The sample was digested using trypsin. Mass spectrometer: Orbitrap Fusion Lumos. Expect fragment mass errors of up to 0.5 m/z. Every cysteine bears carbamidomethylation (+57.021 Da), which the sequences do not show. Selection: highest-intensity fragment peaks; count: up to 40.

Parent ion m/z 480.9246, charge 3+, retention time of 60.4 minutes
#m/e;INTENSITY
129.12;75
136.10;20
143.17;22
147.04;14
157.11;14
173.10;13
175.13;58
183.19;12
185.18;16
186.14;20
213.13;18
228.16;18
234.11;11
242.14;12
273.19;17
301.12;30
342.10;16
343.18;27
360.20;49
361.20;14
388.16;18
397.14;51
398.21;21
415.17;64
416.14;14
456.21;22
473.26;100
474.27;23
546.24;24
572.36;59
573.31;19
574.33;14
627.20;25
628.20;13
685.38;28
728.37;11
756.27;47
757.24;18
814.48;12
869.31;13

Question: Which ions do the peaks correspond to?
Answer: 175.13 -> y(1)+; 360.20 -> y(3)+; 473.26 -> y(4)+; 572.36 -> y(5)+; 685.38 -> y(6)+; 814.48 -> y(7)+; 301.12 -> b(2)+; 415.17 -> b(3)+; 627.20 -> b(5)+; 756.27 -> b(6)+; 869.31 -> b(7)+; 157.11 -> y(1)-H2O+; 397.14 -> b(3)-H2O+; 273.19 -> a(2)+; 456.21 -> y(4)-NH3+ or y(8)-H2O++; 136.10 -> imm(Y); 361.20 -> y(3)+ isotope; 416.14 -> b(3)+ isotope; 474.27 -> y(4)+ isotope; 573.31 -> y(5)+ isotope; 628.20 -> b(5)+ isotope; 757.24 -> b(6)+ isotope

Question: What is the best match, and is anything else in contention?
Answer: HYNPDELVLGKR
P(correct): 99%

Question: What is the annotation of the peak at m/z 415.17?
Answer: m/z 415.17 corresponds to b(3)+, i.e. the first 3 residues (HYN), charge 1+.

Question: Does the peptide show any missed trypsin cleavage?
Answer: Number missed: 1, directly after K11.

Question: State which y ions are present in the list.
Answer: y1, y3, y4, y5, y6 and y7.